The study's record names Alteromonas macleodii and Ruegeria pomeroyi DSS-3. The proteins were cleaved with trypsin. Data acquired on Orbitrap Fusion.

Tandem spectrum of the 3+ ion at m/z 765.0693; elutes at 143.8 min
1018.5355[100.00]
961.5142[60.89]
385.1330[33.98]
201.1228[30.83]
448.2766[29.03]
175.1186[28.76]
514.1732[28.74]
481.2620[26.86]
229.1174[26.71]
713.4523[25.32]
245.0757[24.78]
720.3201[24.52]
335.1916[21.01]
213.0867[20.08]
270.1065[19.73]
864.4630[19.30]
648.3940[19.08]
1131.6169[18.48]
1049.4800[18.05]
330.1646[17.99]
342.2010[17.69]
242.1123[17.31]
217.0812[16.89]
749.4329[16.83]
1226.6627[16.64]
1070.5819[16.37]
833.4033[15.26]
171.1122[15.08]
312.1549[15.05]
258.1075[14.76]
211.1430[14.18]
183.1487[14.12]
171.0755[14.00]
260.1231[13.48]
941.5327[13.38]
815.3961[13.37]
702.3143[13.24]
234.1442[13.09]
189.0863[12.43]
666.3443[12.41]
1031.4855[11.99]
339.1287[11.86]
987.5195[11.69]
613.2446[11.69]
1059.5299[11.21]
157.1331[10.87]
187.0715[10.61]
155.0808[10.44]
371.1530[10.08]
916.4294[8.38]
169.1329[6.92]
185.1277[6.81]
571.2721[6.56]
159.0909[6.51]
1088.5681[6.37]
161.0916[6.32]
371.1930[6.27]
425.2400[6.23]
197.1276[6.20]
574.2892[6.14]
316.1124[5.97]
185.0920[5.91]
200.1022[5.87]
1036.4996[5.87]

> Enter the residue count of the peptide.
Residues: 22.

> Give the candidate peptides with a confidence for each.
  TSAMTEVLTDLLGPDTSILTSK, probability 0.99

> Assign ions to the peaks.
234.1442 -> y2; 335.1916 -> y3; 448.2766 -> y4; 648.3940 -> y6; 749.4329 -> y7; 864.4630 -> y8; 961.5142 -> y9; 481.2620 -> y9²⁺; 1018.5355 -> y10; 1131.6169 -> y11; 189.0863 -> b2; 260.1231 -> b3; 720.3201 -> b7; 833.4033 -> b8; 1049.4800 -> b10; 171.0755 -> b2-H2O; 242.1123 -> b3-H2O; 702.3143 -> b7-H2O; 815.3961 -> b8-H2O; 161.0916 -> a2; 155.0808 -> internal GP; 171.1122 -> internal LG; 185.0920 -> internal PD-CO; 201.1228 -> internal SI; 213.0867 -> internal PD; 217.0812 -> internal TD; 229.1174 -> internal EV; 270.1065 -> internal GPD; 312.1549 -> internal TEV-H2O; 330.1646 -> internal TEV; 342.2010 -> internal EVL; 371.1530 -> internal GPDT